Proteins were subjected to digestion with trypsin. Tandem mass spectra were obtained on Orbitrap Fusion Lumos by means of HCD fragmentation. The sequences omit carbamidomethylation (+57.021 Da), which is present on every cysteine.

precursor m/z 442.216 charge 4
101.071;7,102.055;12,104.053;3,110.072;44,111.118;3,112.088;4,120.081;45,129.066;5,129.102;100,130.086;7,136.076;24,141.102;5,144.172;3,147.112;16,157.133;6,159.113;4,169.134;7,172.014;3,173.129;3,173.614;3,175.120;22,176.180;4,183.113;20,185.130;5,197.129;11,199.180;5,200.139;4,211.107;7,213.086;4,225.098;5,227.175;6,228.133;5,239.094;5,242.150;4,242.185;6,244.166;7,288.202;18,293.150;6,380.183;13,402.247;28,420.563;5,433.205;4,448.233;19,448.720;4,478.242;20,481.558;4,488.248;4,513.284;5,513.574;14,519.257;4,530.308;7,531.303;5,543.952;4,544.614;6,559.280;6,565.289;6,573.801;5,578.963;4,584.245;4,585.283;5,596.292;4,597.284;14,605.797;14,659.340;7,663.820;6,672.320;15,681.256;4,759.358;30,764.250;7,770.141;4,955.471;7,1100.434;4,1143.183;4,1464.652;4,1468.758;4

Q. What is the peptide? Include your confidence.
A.
  INPDHSFPVSSHCLR (99%)

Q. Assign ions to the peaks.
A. 120.081: Imm-F, 110.072: Imm-H, 759.358: y6, 175.120: y1, 478.242: y8++, 448.233: y3, 288.202: y2, 672.320: y5, 513.574: y13+++, 380.183: y6++, 211.107: b2-NH3, 955.471: y8, 293.150: y4++, 663.820: y11++, 228.133: b2, 585.283: y4, 200.139: a2, 584.245: internal PDHSF, 112.088: Imm-R-NH3

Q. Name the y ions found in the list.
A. y1, y2, y3, y4, y5, y6, y8, y11 and y13.

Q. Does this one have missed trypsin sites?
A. None.

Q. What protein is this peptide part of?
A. MAU2 chromatid cohesion factor homolog (Mau2, Q9D2X5), residues 450 to 464.